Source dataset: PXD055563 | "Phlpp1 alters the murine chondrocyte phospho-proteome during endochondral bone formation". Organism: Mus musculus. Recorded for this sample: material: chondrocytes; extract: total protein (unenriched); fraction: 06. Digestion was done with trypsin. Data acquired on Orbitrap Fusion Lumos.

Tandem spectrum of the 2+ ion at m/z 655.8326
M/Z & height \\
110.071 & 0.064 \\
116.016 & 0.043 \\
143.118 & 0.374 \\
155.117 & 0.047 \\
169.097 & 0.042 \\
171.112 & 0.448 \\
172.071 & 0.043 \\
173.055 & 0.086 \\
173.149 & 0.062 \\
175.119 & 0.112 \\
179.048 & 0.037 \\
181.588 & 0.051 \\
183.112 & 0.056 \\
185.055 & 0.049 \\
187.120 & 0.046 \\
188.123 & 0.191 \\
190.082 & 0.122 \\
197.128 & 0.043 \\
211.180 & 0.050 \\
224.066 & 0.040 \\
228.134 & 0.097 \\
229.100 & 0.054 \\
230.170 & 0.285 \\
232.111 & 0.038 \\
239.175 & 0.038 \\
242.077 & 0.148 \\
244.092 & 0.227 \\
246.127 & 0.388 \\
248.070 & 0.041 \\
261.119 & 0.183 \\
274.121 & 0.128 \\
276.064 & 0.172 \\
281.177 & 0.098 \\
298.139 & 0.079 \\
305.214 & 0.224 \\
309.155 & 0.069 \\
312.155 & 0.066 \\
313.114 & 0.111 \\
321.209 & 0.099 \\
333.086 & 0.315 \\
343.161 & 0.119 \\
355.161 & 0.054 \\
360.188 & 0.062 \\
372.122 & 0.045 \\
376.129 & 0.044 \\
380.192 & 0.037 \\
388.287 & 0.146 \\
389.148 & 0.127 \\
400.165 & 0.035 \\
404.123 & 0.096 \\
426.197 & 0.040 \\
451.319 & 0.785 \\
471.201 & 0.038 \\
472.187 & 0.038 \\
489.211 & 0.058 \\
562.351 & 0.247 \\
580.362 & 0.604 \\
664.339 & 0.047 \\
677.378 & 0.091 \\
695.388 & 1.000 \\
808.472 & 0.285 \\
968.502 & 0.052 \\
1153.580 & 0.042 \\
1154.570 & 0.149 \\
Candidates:
#1 VAGDC(+57.02)LDEK(+304.21) | 0.99
Precursor error: -0.2 ppm
Cleavages seen: 7 of 8
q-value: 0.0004
Source protein: Leucine-rich repeat-containing protein 59 (Lrrc59, Q922Q8)
Observed mass: 1309.651 Da
Order taken from the database: V1-A2
Explained peaks:
- a2, 143.118
- b2, 171.112
- internal GD, 173.055
- b3, 228.134
- internal AGD, 244.092
- internal C(+57.02)L-28, 246.127
- internal DC(+57.02)-28, 248.070
- internal C(+57.02)L, 274.121
- internal DC(+57.02), 276.064
- cleaved tag, 305.214
- internal GDC(+57.02), 333.086
- b4, 343.161
- internal DC(+57.02)L, 389.148
- internal AGDC(+57.02), 404.123
- y1, 451.319
- y2-18, 562.351
- y2, 580.362
- y3-18, 677.378
- y3, 695.388
- y4, 808.472
- y5, 968.502